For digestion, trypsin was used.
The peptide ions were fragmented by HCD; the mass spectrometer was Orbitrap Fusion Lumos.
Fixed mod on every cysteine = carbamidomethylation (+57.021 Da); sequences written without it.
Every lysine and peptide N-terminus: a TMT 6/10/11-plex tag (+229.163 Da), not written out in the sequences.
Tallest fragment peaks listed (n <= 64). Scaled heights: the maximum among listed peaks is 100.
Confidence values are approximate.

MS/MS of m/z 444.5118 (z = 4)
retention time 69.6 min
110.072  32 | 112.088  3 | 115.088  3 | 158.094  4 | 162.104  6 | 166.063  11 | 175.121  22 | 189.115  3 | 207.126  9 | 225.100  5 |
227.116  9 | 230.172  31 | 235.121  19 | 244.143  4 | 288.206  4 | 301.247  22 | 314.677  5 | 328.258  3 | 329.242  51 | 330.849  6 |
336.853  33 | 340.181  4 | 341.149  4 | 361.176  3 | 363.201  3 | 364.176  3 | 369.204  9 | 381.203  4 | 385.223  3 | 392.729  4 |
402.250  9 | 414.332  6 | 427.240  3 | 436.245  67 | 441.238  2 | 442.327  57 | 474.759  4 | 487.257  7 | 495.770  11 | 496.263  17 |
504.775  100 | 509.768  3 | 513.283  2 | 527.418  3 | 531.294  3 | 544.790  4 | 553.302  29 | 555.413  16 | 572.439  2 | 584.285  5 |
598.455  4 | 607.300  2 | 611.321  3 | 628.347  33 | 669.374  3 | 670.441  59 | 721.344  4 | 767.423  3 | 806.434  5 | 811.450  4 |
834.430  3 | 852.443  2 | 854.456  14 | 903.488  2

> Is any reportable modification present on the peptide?
No, nothing to report.

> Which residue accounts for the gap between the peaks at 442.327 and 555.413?
The gap amounts to 113.086; the matching residue is leucine or isoleucine (L/I) at residue mass 113.084.

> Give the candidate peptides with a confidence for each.
VLLDPHSRPENLR [99%]

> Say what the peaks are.
110.072	H immonium
112.088	R-NH3 immonium
158.094	y1-NH3
175.121	y1
207.126	internal PH-CO
225.100	internal HS
230.172	tag ion
235.121	internal PH
244.143	internal SR
288.206	y2
301.247	a1
314.677	y5 2+
329.242	b1
336.853	y8 3+
341.149	internal PEN
369.204	y9 3+
381.203	internal HSR
385.223	y3-NH3
392.729	y6 2+
402.250	y3
414.332	a2
427.240	y7-H2O 2+
436.245	y7 2+
442.327	b2
495.770	y8-H2O 2+
496.263	y8-NH3 2+
504.775	y8 2+
513.283	y4-H2O
527.418	a3
531.294	y4
544.790	y9-NH3 2+
553.302	y9 2+
555.413	b3
611.321	y5-NH3
628.347	y5
670.441	b4
767.423	y6-NH3
854.456	y7-NH3